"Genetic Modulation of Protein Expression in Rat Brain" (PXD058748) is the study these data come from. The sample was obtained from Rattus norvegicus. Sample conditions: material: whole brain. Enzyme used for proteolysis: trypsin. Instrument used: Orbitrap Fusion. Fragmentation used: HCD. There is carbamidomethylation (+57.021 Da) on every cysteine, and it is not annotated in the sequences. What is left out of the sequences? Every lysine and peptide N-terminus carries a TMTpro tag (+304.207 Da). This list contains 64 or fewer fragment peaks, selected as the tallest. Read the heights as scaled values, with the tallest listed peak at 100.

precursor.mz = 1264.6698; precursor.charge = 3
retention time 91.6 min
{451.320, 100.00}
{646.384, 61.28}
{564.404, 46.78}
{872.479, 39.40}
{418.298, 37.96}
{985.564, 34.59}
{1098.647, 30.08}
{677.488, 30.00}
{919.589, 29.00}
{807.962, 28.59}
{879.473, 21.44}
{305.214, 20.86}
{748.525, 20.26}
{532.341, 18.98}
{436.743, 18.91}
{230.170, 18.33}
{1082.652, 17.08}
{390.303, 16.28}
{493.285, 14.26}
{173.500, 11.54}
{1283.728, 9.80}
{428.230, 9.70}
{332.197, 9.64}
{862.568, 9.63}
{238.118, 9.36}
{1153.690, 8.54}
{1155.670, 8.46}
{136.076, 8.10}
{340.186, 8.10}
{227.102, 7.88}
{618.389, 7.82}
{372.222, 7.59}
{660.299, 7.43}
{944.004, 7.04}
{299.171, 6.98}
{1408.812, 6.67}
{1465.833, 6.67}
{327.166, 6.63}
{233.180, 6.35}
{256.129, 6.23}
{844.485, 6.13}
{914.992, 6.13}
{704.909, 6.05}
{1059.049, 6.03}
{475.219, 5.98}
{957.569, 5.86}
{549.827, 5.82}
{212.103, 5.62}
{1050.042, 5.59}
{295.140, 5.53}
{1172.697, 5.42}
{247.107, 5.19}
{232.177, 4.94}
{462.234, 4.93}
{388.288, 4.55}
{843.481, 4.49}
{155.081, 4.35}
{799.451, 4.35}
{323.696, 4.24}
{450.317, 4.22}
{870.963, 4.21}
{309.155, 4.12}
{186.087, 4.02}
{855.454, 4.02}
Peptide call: INNPELLGQYM[Oxidation]IDAGTEFGPGTAYGNALIK [0.99]
Chemical formula: C158[13C]14H269N37[15N]4O52S; Mass error: +3.7 ppm; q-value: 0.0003
Assignments: 136.076 = Imm-Y, 155.081 = int GP, 186.087 = int GQ, 212.103 = int NP, 227.102 = int PE, 238.118 = int PGT-H2O, 256.129 = int PGT, 299.171 = int LGQ, 305.214 = intact tag, 327.166 = int PGTA, 340.186 = int PEL, 390.303 = a1+, 418.298 = b1+, 451.320 = y1+, 462.234 = int LGQY, 532.341 = b2+, 564.404 = y2+, 618.389 = a3+, 646.384 = b3+, 677.488 = y3+, 704.909 = y11++, 748.525 = y4+, 844.485 = a5+, 855.454 = b5-NH3+, 862.568 = y5+, 872.479 = b5+, 919.589 = y6+, 957.569 = a6+, 985.564 = b6+, 1082.652 = y7+, 1098.647 = b7+, 1153.690 = y8+, 1155.670 = b8+, 1283.728 = b9+, 1408.812 = y11+, 1465.833 = y12+